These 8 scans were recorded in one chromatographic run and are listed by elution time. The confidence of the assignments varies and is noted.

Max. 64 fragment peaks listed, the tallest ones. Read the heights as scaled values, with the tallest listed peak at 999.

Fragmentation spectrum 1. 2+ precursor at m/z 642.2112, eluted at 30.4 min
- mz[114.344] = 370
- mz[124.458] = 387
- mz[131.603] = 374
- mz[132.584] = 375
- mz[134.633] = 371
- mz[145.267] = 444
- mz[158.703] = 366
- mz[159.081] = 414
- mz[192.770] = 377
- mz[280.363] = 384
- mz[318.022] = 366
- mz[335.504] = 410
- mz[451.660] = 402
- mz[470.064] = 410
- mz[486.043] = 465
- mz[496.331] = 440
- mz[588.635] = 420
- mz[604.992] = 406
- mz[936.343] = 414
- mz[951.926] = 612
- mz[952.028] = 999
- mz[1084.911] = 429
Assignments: no assignments
Best candidate: unknown

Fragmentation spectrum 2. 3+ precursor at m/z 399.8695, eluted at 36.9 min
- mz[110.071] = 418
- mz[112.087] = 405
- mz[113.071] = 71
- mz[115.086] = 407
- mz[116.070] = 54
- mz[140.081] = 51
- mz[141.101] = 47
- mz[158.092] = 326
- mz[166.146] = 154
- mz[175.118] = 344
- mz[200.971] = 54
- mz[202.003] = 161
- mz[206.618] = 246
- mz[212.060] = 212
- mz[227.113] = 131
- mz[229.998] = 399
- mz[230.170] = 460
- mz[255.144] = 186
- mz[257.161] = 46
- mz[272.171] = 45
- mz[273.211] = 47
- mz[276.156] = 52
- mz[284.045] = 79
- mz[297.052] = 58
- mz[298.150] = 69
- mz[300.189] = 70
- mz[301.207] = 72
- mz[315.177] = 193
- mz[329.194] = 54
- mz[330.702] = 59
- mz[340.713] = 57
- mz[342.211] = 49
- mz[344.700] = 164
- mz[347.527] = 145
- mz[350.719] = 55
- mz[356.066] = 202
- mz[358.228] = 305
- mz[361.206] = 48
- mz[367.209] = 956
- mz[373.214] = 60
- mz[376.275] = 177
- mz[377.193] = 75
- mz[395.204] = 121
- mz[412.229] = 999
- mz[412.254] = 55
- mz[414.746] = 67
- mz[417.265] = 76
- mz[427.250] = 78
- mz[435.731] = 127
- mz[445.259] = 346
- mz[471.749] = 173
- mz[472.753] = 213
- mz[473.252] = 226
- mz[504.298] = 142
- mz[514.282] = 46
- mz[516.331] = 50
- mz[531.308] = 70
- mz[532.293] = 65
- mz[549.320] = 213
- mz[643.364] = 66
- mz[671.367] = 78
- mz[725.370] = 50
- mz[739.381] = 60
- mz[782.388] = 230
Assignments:
* 112.087 = immonium R-NH3
* 158.092 = y1-NH3
* 175.118 = y1
* 206.618 = y4-H3PO4++
* 230.170 = intact tag
* 273.211 = a1
* 301.207 = b1
* 315.177 = y3-H3PO4
* 344.700 = b5++
* 358.228 = b2
* 367.209 = prec-H3PO4+++
* 412.229 = y4-H3PO4
* 417.265 = a3
* 427.250 = b3-H2O
* 445.259 = b3
* 504.298 = a4
* 514.282 = b4-H2O
* 532.293 = b4
* 671.367 = b5-NH3
Best candidate: [+229.1629]-AGSSRPAS[+79.9663]R
Est. probability: 90%
Alternative assignments: n/a
Modified residues: a TMT 6/10/11-plex tag on the N-terminus and phosphorylation on S8
Calculated mass: 1196.5866 Da

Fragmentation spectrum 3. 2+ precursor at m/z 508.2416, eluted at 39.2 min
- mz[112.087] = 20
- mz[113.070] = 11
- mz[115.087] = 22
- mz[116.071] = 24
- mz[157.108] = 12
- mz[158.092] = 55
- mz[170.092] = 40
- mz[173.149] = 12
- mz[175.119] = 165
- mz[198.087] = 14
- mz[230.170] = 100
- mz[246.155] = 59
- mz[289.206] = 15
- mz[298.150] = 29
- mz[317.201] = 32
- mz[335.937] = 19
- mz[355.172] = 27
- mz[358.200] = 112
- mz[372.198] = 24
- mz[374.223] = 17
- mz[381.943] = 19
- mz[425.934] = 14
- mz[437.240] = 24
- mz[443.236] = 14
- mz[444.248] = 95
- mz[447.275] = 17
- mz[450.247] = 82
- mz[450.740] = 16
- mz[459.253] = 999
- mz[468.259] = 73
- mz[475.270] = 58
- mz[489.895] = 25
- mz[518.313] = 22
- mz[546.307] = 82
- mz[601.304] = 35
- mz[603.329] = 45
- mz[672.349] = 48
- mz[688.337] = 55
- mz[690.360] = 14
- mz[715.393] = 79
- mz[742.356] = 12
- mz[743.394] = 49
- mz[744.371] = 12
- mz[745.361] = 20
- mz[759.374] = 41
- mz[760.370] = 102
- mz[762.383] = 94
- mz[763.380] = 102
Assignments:
* 112.087 = immonium R-NH3
* 157.108 = y1-H2O
* 158.092 = y1-NH3
* 175.119 = y1
* 230.170 = intact tag
* 246.155 = y2
* 289.206 = a1
* 317.201 = b1
* 372.198 = y4-H3PO4
* 374.223 = b2
* 443.236 = y5-H3PO4
* 447.275 = a3
* 459.253 = prec-H3PO4++
* 475.270 = b3
* 518.313 = a4
* 546.307 = b4
* 601.304 = y7-H3PO4
* 603.329 = b5
* 672.349 = b6-H3PO4
* 743.394 = b7-H3PO4
Best candidate: [+229.1629]-SGTAGS[+79.9663]AR
Est. probability: 95%
Alternative assignments: n/a
Modified residues: a TMT 6/10/11-plex tag on the N-terminus and phosphorylation on S6
Calculated mass: 1014.4698 Da

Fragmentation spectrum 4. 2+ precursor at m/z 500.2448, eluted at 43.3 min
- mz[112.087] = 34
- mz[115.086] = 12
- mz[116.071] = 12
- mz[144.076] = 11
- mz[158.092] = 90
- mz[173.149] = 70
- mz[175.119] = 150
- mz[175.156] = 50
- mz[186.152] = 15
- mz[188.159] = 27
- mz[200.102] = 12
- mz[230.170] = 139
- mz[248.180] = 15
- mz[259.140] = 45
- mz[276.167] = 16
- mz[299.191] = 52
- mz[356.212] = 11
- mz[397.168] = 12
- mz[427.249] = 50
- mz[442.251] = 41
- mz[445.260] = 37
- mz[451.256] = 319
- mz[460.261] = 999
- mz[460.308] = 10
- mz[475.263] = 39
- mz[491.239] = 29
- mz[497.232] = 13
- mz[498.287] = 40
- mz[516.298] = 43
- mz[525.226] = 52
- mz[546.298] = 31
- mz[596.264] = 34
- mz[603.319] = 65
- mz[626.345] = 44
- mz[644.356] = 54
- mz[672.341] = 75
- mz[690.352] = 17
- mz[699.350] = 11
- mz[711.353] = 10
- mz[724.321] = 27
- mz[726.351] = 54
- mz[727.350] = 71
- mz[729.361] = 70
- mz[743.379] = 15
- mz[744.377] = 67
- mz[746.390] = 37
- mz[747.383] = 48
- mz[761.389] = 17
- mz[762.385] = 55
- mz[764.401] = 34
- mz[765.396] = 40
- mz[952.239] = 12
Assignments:
* 112.087 = immonium R-NH3
* 158.092 = y1-NH3
* 175.119 = y1
* 200.102 = int. GAA
* 230.170 = intact tag
* 259.140 = y2-NH3
* 276.167 = y2
* 356.212 = b2-H3PO4
* 397.168 = b1
* 427.249 = b3-H3PO4
* 451.256 = prec-H3PO4++
* 475.263 = y4
* 491.239 = prec-H2O++
* 497.232 = a3
* 498.287 = b4-H3PO4
* 525.226 = b3
* 546.298 = y5
* 596.264 = b4
* 603.319 = y6
* 626.345 = b5-H3PO4
* 724.321 = b5
Best candidate: [+229.1629]-S[+79.9663]GAAQTR
Est. probability: 95%
Alternative assignments: n/a
Modified residues: a TMT 6/10/11-plex tag on the N-terminus and phosphorylation on S1
Calculated mass: 998.4749 Da

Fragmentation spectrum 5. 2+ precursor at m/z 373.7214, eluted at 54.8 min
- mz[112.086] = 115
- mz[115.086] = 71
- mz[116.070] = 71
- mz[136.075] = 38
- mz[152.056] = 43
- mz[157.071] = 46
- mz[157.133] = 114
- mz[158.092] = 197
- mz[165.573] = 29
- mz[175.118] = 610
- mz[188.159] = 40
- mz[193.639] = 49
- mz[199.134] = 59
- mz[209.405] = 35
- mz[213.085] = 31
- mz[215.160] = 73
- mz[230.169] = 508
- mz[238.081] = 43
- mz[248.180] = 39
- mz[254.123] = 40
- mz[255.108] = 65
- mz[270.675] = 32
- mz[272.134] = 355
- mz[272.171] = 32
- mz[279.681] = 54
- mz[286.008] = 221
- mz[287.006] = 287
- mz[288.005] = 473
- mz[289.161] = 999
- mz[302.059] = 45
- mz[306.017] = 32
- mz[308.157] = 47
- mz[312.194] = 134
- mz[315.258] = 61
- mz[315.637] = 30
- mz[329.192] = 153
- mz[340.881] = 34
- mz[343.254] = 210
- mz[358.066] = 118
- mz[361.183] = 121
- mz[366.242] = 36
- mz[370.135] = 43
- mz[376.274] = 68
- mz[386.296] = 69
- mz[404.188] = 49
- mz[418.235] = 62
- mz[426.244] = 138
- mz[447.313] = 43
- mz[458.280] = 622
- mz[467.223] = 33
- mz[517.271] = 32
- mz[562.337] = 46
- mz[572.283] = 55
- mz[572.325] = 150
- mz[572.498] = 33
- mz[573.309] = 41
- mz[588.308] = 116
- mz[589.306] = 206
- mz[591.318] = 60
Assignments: no assignments
Best candidate: none found

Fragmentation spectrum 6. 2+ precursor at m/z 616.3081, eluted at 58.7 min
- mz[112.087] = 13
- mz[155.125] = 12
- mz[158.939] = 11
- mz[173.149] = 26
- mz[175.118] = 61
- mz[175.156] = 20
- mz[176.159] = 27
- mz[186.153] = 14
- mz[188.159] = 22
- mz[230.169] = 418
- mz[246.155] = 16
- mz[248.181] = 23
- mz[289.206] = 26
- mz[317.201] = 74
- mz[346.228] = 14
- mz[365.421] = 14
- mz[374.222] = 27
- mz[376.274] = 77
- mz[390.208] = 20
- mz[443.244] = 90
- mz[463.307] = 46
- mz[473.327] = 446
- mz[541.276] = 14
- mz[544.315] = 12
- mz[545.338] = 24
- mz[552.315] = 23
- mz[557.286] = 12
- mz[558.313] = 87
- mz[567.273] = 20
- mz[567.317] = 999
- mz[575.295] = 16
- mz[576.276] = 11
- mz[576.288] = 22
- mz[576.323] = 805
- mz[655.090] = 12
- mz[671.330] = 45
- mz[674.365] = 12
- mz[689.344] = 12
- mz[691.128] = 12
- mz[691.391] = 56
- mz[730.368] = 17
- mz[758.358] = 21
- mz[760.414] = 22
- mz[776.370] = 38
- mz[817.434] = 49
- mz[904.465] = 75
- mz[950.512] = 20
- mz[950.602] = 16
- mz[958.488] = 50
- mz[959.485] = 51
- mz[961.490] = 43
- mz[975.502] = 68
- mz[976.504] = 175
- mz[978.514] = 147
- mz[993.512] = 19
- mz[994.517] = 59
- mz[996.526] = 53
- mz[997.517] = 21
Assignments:
* 230.169 = intact tag
* 289.206 = a1
* 317.201 = b1
* 346.228 = a2
* 374.222 = b2
* 376.274 = y1
* 443.244 = b3-H3PO4
* 463.307 = y2
* 557.286 = b4-H3PO4
* 567.317 = prec-H3PO4++
* 671.330 = b5-H3PO4
* 674.365 = y4-NH3
* 691.391 = y4
* 758.358 = b6-H3PO4
* 760.414 = y5-H3PO4
* 817.434 = y6-H3PO4
Best candidate: [+229.1629]-SGS[+79.9663]NNSK[+229.1629]
Est. probability: 75%
Alternative assignments: n/a

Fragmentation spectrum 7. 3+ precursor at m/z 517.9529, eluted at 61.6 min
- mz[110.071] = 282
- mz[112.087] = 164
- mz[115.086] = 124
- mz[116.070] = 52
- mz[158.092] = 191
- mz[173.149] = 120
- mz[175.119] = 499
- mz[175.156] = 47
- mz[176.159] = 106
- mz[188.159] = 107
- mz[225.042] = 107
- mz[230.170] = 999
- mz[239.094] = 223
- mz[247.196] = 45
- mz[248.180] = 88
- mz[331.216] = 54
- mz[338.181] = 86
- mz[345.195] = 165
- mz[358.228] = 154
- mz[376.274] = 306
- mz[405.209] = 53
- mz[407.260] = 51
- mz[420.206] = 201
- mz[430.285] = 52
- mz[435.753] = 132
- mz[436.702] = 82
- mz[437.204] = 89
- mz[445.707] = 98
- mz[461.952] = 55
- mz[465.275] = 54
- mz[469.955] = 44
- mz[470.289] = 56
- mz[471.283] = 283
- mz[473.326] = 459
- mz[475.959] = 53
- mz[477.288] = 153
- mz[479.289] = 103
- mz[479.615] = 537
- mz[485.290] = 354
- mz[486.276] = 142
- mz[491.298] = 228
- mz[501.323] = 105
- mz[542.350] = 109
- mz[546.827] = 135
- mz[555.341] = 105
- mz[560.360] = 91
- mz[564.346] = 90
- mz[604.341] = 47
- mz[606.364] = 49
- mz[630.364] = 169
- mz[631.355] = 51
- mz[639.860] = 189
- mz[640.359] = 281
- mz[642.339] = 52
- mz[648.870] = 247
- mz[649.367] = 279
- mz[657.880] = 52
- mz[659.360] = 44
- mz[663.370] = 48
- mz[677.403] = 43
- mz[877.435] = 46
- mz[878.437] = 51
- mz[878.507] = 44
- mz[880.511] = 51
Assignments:
* 112.087 = immonium R-NH3
* 230.170 = intact tag
* 345.195 = b1
* 376.274 = y1
* 473.326 = y2
* 485.290 = prec-H3PO4+++
* 542.350 = y3-H3PO4
* 555.341 = y8-H3PO4++
* 642.339 = b4-NH3
* 659.360 = b4
Best candidate: [+229.1629]-DASRPRS[+79.9663]PK[+229.1629]
Est. probability: 75%
Alternative assignments: [+229.1629]-DAS[+79.9663]RPRSPK[+229.1629] 5%

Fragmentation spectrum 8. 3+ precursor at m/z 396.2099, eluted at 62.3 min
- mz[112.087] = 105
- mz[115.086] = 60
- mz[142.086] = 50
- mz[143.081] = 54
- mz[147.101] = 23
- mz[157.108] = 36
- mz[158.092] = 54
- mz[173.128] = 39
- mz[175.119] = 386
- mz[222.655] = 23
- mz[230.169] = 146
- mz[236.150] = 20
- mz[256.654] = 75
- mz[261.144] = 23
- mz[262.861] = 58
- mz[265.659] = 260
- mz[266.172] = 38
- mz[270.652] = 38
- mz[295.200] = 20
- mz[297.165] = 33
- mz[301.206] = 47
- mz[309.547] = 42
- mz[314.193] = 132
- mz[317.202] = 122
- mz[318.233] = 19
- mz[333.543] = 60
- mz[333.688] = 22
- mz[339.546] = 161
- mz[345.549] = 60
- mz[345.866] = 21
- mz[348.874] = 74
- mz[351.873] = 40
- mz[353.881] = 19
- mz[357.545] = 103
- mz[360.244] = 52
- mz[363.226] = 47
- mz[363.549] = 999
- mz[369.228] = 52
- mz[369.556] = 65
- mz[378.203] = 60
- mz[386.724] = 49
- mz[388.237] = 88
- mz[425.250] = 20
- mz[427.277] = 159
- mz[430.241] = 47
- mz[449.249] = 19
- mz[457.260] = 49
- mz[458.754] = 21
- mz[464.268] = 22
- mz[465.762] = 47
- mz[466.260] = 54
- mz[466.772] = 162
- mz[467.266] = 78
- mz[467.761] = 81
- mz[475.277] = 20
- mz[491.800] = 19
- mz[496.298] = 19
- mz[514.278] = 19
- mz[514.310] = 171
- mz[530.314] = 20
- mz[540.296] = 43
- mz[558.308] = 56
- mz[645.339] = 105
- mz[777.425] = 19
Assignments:
* 112.087 = immonium R-NH3
* 157.108 = y1-H2O
* 158.092 = y1-NH3
* 175.119 = y1
* 222.655 = y3++
* 230.169 = intact tag
* 266.172 = y4++
* 314.193 = y2-NH3
* 317.202 = b1
* 360.244 = a2
* 363.549 = prec-H3PO4+++
* 386.724 = y7-H3PO4++
* 388.237 = b2
* 427.277 = y3-NH3
* 457.260 = b3-H3PO4
* 514.310 = y4-NH3
* 558.308 = b4-H3PO4
* 645.339 = b5-H3PO4
Best candidate: [+229.1629]-SAS[+79.9663]TSIRR
Est. probability: 55%
Alternative assignments: [+229.1629]-SAST[+79.9663]SIRR 35%

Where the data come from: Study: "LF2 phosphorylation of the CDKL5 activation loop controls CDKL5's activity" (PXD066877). Sample organism: Chlamydomonas reinhardtii. Recorded for this sample: method: TMT 6-plex, Q Exactive Plus. Protease used: trypsin. Tandem mass spectra were obtained by HCD.